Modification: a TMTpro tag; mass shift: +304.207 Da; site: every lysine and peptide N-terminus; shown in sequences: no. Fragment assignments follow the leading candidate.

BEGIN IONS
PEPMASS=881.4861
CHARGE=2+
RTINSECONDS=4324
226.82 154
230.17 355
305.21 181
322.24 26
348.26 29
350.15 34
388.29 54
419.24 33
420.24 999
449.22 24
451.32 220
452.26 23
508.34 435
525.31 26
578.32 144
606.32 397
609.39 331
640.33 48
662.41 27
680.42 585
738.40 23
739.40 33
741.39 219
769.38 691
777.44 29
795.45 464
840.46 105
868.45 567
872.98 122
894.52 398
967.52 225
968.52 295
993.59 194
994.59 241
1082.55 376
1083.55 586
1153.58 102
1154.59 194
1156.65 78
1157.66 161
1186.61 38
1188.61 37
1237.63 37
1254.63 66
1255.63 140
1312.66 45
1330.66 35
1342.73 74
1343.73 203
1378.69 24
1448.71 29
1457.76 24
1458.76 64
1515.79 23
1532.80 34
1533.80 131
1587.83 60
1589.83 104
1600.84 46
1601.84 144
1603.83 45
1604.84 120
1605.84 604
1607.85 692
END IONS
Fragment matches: 305.21 is cleaved tag, 350.15 is internal-WY, 420.24 is b1, 449.22 is internal-WYV, 451.32 is y1, 508.34 is y2, 578.32 is a2, 606.32 is b2, 609.39 is y3, 662.41 is y4-H2O, 680.42 is y4, 741.39 is a3, 769.38 is b3, 777.44 is y5-H2O, 795.45 is y5, 840.46 is a4, 868.45 is b4, 894.52 is y6, 967.52 is b5, 993.59 is y7, 994.59 is y7 isotope, 1082.55 is b6, 1153.58 is b7, 1156.65 is y8, 1254.63 is b8, 1342.73 is y9
Putative peptide: DWYVVDATGK
Estimated confidence: 0.99
Modified residues: only the fixed ones; Elemental formula: C69[13C]14H126N14[15N]4O23; Matched intensity: 60%; Bonds covered: 9 of 9; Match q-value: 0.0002; Precursor neutral mass: 1760.958 Da

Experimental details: Protein cleavage by trypsin. Instrument for these spectra: Orbitrap Fusion Lumos.